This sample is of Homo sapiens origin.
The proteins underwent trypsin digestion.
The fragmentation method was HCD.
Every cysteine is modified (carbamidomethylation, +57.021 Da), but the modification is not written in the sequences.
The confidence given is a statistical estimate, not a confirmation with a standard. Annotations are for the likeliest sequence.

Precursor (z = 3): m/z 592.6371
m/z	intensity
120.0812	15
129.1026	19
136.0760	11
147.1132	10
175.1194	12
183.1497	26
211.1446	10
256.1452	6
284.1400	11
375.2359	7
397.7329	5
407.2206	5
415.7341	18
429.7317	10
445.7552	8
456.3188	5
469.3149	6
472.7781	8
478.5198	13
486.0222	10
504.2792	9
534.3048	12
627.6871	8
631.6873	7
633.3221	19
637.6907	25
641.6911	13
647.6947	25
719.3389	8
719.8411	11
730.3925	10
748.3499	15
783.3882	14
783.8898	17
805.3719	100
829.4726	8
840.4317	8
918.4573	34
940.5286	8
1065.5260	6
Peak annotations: y_1 +R 175.1194; y_3 +TV 375.2359; y_4 +E 504.2792; y_5 +E 633.3221; y_6 +D 748.3499; y_7 +G 805.3719; y_8 +L 918.4573; y_9 +F 1065.5260; y_12^2+ +PM(ox)Q 719.3389; y_13^2+ +K 783.3882; b_2 +PI 211.1446; b_7^2+ 429.7317; a_2 183.1497; imm(F) 120.0812; y_12^2+ isotope 719.8411; y_13^2+ isotope 783.8898
First choice: PIKPM(ox)QFLGDEETVR, 99%
Molecular formula: C78H126N20O25S
Monoisotopic mass: 1774.8924 Da
Explained intensity: 55%
Source protein: Phosphoglycerate mutase 1 (PGAM1, P18669)
Species: Homo sapiens
Precursor neutral mass: 1774.889 Da